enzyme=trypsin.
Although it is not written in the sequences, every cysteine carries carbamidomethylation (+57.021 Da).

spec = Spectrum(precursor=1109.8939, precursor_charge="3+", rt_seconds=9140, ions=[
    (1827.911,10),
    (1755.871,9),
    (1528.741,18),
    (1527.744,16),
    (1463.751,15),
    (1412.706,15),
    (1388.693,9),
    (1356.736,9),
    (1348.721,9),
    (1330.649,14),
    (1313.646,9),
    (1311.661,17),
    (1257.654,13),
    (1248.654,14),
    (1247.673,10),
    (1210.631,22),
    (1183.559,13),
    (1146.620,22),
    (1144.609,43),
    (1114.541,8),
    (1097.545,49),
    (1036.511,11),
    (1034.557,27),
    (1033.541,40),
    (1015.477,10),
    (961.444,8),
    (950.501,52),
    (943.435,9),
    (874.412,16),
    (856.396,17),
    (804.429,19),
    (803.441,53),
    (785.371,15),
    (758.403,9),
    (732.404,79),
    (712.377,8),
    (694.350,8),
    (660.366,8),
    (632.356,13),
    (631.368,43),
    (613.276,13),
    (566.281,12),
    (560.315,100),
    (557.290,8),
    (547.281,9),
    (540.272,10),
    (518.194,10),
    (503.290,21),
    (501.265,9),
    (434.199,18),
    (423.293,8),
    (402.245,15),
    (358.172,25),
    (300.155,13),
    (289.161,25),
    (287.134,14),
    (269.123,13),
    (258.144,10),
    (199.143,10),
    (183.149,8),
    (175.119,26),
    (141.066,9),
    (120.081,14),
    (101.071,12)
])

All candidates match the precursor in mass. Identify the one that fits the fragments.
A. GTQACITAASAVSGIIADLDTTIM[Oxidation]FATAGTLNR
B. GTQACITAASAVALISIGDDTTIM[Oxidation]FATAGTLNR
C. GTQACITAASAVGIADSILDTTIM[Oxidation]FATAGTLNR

Option A. Compare the matched b and y ions: 20 for A, 18 for B and 18 for C.

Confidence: 0.99
What each peak is:
101.071	imm Q
120.081	imm F
141.066	b2-H2O
175.119	y1
258.144	int(SAV)
269.123	b3-H2O
287.134	b3
289.161	y2
300.155	int(IAD)
358.172	b4
402.245	y3
503.290	y4
518.194	b5
540.272	y10-H2O^2+
560.315	y5
613.276	b6-H2O
732.404	y7
785.371	b8-H2O
803.441	y8
856.396	b9-H2O
874.412	b9
943.435	b10-H2O
950.501	y9
961.444	b10
1033.541	y10-CH4SO
1097.545	y10
1114.541	b12-NH3
1146.620	y11-CH4SO
1210.631	y11
1247.673	y12-CH4SO
1311.661	y12
1348.721	y13-CH4SO
1388.693	b15
1412.706	y13
1463.751	y14-CH4SO
1527.744	y14
1528.741	y14 M+1
1755.871	y16